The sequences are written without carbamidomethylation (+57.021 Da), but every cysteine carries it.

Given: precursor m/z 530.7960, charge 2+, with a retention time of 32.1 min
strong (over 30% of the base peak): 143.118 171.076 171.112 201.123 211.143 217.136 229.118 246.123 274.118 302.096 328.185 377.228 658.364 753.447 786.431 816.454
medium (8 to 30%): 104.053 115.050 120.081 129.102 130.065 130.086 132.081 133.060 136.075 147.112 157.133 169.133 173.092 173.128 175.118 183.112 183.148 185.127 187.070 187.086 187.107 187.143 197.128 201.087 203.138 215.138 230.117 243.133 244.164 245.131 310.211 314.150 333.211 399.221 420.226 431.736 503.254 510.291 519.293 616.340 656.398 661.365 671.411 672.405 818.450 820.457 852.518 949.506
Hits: {"MISILAQER": "secure"}
Modified residues: none
Chemical formula: C45H81N13O14S
Calculated monoisotopic mass: 1059.5747 Da
Cleavages seen: 4 of 8
Neutral mass: 1059.577 Da
Order taken from the database: M1-I2, S3-I4, A6-E8
Explained peaks:
- imm M, 104.053
- y1, 175.118
- a2, 217.136
- b2, 245.131
- b3-H2O, 314.150
- y4, 503.254
- y5, 616.340
- y7, 816.454

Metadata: Source organism: Arabidopsis thaliana. The sample: material: anthers; time: flower stage 12-15; genotype: QQS overexpression (35S:QQS-Flag); extract: anti-FLAG immunoprecipitation. The protease used was trypsin. Acquisition details: instrument LTQ, fragmentation HCD.